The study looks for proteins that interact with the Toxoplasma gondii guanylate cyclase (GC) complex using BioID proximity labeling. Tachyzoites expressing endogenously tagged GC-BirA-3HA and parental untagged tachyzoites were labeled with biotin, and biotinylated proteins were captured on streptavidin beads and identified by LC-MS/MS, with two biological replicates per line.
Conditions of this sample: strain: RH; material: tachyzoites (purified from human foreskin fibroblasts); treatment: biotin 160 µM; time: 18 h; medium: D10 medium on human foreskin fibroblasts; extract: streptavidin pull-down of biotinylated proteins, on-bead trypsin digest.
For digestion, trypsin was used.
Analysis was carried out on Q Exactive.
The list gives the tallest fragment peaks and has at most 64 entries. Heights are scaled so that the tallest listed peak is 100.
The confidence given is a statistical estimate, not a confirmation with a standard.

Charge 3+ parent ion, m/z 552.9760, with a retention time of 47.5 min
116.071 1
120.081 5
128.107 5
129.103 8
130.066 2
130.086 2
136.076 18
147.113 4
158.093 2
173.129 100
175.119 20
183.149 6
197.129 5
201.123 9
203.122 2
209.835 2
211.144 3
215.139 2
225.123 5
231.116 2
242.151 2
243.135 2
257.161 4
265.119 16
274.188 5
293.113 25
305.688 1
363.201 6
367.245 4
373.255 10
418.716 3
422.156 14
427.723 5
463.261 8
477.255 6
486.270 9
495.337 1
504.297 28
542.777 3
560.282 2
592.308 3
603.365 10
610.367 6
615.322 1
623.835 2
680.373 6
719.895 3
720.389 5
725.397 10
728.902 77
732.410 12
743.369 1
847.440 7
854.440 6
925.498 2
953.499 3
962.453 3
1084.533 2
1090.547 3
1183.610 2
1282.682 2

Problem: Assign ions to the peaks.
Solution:
158.093 y1-NH3
173.129 a2
175.119 y1
183.149 int. LP-CO
201.123 b2
203.122 int. VM-CO
211.144 int. LP
231.116 int. VM
257.161 y2-NH3
274.188 y2
367.245 int. PIR
373.255 y3
463.261 b8^2+
486.270 y12^3+
495.337 int. PIRK
504.297 y4
603.365 y5
610.367 int. PIRKD
615.322 y10-NH3^2+
623.835 y10^2+
680.373 y11^2+
719.895 y12-H2O^2+
720.389 y12-NH3^2+
725.397 int. PIRKDD
728.902 y12^2+
732.410 y6
847.440 y7
925.498 b8
962.453 y8
1090.547 y9

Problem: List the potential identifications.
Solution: {"SLPIRKDDEVMVVR": 0.99}